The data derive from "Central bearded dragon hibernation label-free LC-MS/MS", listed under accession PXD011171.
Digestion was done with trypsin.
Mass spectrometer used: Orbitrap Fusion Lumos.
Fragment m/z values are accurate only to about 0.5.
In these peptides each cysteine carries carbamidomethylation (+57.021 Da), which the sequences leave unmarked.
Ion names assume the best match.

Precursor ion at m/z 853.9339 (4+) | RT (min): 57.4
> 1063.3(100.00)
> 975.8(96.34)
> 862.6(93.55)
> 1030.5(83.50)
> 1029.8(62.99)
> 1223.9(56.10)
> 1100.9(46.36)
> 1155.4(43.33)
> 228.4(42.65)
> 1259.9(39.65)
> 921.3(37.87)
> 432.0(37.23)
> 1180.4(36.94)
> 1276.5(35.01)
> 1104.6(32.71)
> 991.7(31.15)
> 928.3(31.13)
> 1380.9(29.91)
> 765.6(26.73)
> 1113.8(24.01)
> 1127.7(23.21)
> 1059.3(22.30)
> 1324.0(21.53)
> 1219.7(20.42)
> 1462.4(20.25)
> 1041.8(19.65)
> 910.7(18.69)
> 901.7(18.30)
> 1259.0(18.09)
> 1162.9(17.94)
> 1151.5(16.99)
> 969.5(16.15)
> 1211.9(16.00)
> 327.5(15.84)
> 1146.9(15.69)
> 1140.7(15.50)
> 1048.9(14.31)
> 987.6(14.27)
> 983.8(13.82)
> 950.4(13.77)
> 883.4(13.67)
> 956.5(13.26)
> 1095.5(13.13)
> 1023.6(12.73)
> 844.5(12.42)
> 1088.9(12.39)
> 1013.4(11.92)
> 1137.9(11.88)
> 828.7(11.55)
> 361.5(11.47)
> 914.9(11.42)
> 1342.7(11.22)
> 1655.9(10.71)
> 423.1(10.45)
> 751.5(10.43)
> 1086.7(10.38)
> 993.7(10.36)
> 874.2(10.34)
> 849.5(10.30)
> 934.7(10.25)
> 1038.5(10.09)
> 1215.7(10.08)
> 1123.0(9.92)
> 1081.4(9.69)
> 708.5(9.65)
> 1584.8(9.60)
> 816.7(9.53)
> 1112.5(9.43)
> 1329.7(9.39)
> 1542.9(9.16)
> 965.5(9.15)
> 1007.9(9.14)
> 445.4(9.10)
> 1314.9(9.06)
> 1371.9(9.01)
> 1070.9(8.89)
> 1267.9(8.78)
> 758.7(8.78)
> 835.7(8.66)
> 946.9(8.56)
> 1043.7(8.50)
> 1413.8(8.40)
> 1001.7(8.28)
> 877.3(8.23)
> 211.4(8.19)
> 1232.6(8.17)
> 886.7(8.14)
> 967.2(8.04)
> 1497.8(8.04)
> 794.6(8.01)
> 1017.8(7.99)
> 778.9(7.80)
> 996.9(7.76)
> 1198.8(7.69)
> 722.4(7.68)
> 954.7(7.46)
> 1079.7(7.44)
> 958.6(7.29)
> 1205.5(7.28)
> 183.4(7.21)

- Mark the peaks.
  228.4 -> b2 | 327.5 -> b3 | 361.5 -> y3 | 432.0 -> y8(2+) | 708.5 -> y6 | 765.6 -> y7 | 828.7 -> b15(2+) | 862.6 -> y8 | 928.3 -> y17(2+) | 991.7 -> y9 or b18(2+) | 1029.8 -> y28(3+) | 1059.3 -> y19(2+) | 1086.7 -> y10-18 | 1088.9 -> b20-18(2+) | 1100.9 -> y30(3+) | 1104.6 -> y10 | 1155.4 -> b21(2+) | 1180.4 -> y22(2+) | 1211.9 -> b22(2+) | 1219.7 -> y11 | 1223.9 -> y23(2+) | 1276.5 -> b23(2+) | 1324.0 -> y25(2+) | 1380.9 -> y26(2+) | 1413.8 -> y13-18 | 1462.4 -> y27(2+) | 1655.9 -> b15

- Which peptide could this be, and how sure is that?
  INVYYNEASGGKYVPRAVLVDLEPGTMDSVR - 0.99